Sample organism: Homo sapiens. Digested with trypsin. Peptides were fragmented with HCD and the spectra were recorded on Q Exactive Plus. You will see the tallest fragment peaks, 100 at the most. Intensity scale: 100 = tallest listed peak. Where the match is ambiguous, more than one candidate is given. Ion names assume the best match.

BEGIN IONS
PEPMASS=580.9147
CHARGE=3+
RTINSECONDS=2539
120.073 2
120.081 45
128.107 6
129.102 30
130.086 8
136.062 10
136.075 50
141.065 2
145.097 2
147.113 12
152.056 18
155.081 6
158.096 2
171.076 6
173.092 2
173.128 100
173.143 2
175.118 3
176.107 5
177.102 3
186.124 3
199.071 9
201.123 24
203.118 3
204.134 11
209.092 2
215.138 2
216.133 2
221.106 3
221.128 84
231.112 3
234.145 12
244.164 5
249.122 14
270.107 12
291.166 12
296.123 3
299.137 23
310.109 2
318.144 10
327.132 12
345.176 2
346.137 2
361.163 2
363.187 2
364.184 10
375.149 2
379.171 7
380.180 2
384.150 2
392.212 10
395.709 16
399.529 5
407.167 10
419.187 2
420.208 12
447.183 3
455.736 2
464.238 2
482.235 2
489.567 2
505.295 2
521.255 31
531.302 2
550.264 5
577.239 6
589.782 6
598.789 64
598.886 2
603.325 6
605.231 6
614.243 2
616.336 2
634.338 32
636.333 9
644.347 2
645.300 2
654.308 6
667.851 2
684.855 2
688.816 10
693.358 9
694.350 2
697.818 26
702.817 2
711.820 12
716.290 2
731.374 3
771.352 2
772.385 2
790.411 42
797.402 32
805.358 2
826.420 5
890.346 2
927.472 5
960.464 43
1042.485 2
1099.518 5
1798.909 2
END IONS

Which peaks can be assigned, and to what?
a2 at 221.128, y12^2 at 598.789, imm F at 120.081, y8 at 790.411, y1-18 at 129.102, y14-98^2 at 697.818, y8^2 at 395.709, b2 at 249.122, y3 at 291.166, y1 at 147.113, int. PGD at 270.107, y2 at 204.134, int. PGDH at 407.167, b3-98 at 318.144, y4 at 392.212, y7 at 693.358, y6 at 636.333, y1-17 at 130.086, y12-18^2 at 589.782, y13-18^2 at 654.308, y11 at 1099.518, y11^2 at 550.264, y9 at 927.472, b4-98 at 447.183, b2-18 at 231.112, y2-18 at 186.124, y15-98^2 at 771.352, y9^2 at 464.238, y5 at 505.295, b7-98 at 716.290, y10 at 1042.485

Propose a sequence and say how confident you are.
TFS[Phospho]EPGDHPGMLTSGK, 0.99

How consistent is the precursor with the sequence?
The calculated m/z equals 580.9148; accordingly, the error equals -0.2 ppm.

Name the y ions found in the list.
y1, y2, y3, y4, y5, y6, y7, y8, y9, y10, y11 and y12.